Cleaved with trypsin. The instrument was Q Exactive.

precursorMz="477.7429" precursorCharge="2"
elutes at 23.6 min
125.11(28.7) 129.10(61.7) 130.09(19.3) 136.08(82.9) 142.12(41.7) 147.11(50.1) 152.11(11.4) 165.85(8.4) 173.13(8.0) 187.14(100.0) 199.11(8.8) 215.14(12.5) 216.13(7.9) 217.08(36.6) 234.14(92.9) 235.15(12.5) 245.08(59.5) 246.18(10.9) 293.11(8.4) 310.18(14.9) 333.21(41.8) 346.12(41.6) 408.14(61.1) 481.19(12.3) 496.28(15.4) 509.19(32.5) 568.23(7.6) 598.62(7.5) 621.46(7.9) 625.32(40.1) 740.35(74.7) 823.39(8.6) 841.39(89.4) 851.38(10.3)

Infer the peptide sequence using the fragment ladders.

Since the precursor at m/z 477.7429 has charge 2+, its neutral mass is 953.471 Da.

y ladder (C-terminus first), start = water + proton (19.018):
y1 147.11: +128.09 = K
y2 234.14: +87.03 = S
y3 333.21: +99.07 = V
y4 496.28: +163.07 = Y
y5 625.32: +129.04 = E
y6 740.35: +115.03 = D
y7 841.39: +101.04 = T
From the last y ion up to MH+: 113.09 = L/I

We match the spectrum to LTDEYVSK, calculated mass 953.471 Da. These steps cannot tell L from I.

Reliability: very strong, 99%
Assigned peaks: 129.10 is y1-H2O; 130.09 is y1-NH3; 136.08 is Imm-Y; 147.11 is y1; 187.14 is a2; 215.14 is b2; 216.13 is y2-H2O; 217.08 is internal TD; 234.14 is y2; 235.15 is y2 isotope; 245.08 is internal DE; 293.11 is internal EY; 333.21 is y3; 346.12 is internal TDE; 408.14 is internal DEY; 496.28 is y4; 509.19 is internal TDEY; 625.32 is y5; 740.35 is y6; 823.39 is y7-H2O; 841.39 is y7